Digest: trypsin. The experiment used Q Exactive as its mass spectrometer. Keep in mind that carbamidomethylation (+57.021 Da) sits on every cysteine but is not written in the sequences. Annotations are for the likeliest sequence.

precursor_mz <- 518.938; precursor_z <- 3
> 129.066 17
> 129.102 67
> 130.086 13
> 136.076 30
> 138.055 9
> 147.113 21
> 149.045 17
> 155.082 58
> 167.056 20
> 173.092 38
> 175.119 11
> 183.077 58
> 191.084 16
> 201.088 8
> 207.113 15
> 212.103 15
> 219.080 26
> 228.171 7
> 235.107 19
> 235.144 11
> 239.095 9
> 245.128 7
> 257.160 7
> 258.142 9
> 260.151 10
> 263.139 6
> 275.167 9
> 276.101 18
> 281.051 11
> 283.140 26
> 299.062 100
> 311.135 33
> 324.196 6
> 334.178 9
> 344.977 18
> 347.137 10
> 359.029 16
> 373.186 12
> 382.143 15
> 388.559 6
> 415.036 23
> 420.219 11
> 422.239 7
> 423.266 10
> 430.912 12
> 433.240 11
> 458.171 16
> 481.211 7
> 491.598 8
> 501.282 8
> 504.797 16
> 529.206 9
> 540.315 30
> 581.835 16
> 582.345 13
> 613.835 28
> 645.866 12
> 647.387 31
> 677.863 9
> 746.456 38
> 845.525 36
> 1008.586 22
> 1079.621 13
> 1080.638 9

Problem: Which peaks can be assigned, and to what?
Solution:
147.11: y1
422.24: y3
260.15: y4^2
647.39: y5
324.20: y5^2
746.46: y6
845.53: y7
423.27: y7^2
1008.59: y8
504.80: y8^2
1079.62: y9
540.32: y9^2
613.84: y10^2
433.24: y11^3
677.86: y12^2
201.09: b2
129.10: y1-H2O
130.09: y1-NH3
257.16: y2-H2O
258.14: y2-NH3
501.28: y4-H2O
581.84: y10-CH4SO^2
645.87: y12-CH4SO^2
183.08: b2-H2O
311.14: b4-H2O
458.17: b5-H2O
529.21: b6-H2O
173.09: a2
129.07: int. AG
191.08: int. AM[Oxidation]-CO
207.11: int. AY-CO
219.08: int. AM[Oxidation]
228.17: int. VK
235.11: int. AY
235.14: int. YV-CO
245.13: int. PF
263.14: int. YV
276.10: int. GAM[Oxidation]
334.18: int. AYV
347.14: int. AGAM[Oxidation]
373.19: int. PFQ
382.14: int. M[Oxidation]AY
481.21: int. M[Oxidation]AYV
136.08: imm(Y)

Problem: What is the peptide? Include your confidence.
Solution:
#1 EAGAM[Oxidation]AYVVKPFQK	confident, 99%